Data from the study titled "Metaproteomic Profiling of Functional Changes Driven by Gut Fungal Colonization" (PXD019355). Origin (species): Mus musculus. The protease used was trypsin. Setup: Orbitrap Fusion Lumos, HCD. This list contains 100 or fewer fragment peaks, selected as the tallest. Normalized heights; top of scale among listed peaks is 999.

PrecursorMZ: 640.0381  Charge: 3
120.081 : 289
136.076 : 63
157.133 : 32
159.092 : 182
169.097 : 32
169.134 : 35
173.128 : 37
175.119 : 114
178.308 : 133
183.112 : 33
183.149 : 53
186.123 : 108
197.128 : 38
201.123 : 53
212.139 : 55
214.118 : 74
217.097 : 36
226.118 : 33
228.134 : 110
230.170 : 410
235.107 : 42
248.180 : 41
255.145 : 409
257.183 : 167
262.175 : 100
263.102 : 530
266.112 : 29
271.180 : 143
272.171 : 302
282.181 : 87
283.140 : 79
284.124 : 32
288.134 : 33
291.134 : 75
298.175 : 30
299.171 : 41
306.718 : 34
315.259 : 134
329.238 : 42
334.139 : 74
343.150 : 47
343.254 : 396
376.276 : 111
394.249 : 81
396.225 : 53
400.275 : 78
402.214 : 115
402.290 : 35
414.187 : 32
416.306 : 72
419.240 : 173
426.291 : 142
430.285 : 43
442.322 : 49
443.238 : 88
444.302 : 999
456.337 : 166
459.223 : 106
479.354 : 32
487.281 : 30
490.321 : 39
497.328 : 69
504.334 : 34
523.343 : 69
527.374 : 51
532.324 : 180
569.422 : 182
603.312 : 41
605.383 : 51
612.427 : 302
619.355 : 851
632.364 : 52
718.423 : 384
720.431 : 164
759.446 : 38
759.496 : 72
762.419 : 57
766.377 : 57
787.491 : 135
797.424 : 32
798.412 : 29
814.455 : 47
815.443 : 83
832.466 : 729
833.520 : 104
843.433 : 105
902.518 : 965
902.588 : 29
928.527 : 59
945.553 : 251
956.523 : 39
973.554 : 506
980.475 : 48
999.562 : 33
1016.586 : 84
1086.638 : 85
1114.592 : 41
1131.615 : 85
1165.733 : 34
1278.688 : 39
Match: [TMT6plex]-LTPVFDALNVSLFPR (confident, 99%)
Mods: a TMT 6/10/11-plex tag on the N-terminus
Molecular formula: C88[13C]4H145N20[15N]O23
Calculated monoisotopic mass: 1917.0927 Da
Share of listed intensity explained: 71%
Bond coverage: 13 of 14
Taxon: Mus musculus
Measured neutral mass: 1917.092 Da
Peptide ends: one end was not made by the enzyme
Peaks accounted for:
- b2, 444.302
- b6, 902.518
- y5, 619.355
- y7, 832.466
- FD internal, 263.102
- b7, 973.554
- cleaved tag, 230.170
- y2-NH3, 255.145
- b1, 343.254
- y6, 718.423
- y2, 272.171
- imm. F, 120.081
- y8, 945.553
- y4, 532.324
- y3, 419.240
- b2-H2O, 426.291
- b5, 787.491
- a1, 315.259
- y3-NH3, 402.214
- y1, 175.119
- LN internal, 228.134
- NV-CO internal, 186.123
- PVFD internal, 459.223
- y10, 1131.615
- b8, 1086.638
- y9, 1016.586
- y7-NH3, 815.443
- FDA internal, 334.139
- NV internal, 214.118
- a2, 416.306
- a5, 759.496
- b3-H2O, 523.343
- y8-NH3, 928.527
- SL internal, 201.123
- y7-H2O, 814.455
- FD-CO internal, 235.107
- ALN internal, 299.171
- y10-NH3, 1114.592
- y11, 1278.688
- PV internal, 197.128
- SL-CO internal, 173.128
- PV-CO internal, 169.134
- y9-NH3, 999.562
- SL-H2O internal, 183.112
- TPV internal, 298.175